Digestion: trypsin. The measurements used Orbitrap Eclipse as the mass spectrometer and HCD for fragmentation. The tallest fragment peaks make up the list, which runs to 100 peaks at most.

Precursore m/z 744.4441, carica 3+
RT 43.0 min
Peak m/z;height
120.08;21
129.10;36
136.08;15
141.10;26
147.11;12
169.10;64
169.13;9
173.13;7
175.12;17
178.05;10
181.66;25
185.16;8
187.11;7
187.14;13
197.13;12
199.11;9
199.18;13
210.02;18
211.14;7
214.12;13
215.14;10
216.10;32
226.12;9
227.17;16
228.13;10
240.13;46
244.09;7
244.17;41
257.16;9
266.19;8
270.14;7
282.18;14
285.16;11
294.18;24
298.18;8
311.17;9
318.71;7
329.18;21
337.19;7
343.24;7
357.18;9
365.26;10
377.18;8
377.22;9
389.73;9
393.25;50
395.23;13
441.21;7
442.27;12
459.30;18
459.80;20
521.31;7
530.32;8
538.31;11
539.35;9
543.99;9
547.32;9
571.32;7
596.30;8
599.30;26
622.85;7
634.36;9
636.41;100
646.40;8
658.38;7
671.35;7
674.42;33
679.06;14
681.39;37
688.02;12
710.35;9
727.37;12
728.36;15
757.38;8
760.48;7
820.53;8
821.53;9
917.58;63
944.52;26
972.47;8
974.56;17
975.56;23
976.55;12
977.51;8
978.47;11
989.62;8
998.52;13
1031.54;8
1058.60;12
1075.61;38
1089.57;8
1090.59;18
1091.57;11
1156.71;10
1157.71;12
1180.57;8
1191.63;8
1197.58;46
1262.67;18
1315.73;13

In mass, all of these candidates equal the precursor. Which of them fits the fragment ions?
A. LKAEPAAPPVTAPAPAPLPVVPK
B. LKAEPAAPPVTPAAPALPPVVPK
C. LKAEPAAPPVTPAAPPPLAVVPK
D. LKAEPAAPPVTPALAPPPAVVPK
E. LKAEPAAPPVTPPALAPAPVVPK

Answer: B

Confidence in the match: 0.99
Ion assignments:
636.41,y_6+
917.58,y_9+
393.25,int PPVV
240.13,int PAA
244.17,y_2+
1075.61,b_11+
681.39,b_7+
129.10,y_1-H2O+
294.18,int PPV
329.18,int KAE
459.80,y_9++ iso1
459.30,y_9++
974.56,b_10+
282.18,int PAL
395.23,int PPVT
1157.71,y_12+ iso1
147.11,y_1+
442.27,b_4+
538.31,b_11++
1156.71,y_12+
539.35,y_5+
311.17,int AAPA
389.73,b_8++
820.53,y_8+
298.18,int PVT
270.14,int TPA
521.31,b_5-H2O+
337.19,int PAAP
318.71,y_6++
343.24,y_3+